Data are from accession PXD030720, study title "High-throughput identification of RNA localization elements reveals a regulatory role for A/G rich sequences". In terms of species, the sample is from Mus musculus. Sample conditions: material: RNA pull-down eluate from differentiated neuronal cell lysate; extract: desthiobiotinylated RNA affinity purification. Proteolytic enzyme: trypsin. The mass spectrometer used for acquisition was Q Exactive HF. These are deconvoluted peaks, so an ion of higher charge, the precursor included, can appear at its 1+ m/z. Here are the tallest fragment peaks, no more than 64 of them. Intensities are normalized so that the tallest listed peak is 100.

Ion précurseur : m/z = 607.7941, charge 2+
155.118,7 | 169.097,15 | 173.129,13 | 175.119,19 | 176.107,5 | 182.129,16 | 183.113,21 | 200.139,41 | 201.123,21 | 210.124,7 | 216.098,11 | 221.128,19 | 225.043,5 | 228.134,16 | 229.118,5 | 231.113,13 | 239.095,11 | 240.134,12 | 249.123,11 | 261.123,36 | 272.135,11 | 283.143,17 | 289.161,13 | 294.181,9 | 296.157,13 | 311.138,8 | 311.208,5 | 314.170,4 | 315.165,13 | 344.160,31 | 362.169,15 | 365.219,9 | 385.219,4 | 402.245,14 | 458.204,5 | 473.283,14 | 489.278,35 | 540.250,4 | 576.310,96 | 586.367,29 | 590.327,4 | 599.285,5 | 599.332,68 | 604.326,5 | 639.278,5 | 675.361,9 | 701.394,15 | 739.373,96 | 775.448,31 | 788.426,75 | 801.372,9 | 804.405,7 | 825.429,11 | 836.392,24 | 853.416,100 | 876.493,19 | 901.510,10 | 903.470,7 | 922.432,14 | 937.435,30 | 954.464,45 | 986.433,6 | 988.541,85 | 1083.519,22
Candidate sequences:
1. (+42.01)-AFTNYSSLNR, probability 0.99
Theoretical neutral mass: 1213.5728 Da
Precursor error: +0.7 ppm
Explained intensity: 58%
Bond coverage: 8 of 9
From protein: ATPase MORC2A (Morc2a, Q69ZX6)
Taxon: Mus musculus
Fragment annotation: 173.129 (int(SL-CO)), 175.119 (y1), 183.113 (int(SL-H2O)), 200.139 (int(LN-CO)), 201.123 (int(SL)), 216.098 (int(TN)), 221.128 (int(FT-CO)), 228.134 (int(LN)), 231.113 (int(FT-H2O)), 249.123 (int(FT)), 261.123 (b2), 272.135 (y2-NH3), 289.161 (y2), 315.165 (int(SLN)), 344.160 (b3-H2O), 362.169 (b3), 385.219 (y3-NH3), 402.245 (y3), 458.204 (b4-H2O), 489.278 (y4), 576.310 (y5), 599.285 (parent-NH3++), 639.278 (b5), 739.373 (y6), 836.392 (y7-NH3), 853.416 (y7), 937.435 (y8-NH3), 954.464 (y8), 1083.519 (y9-H2O)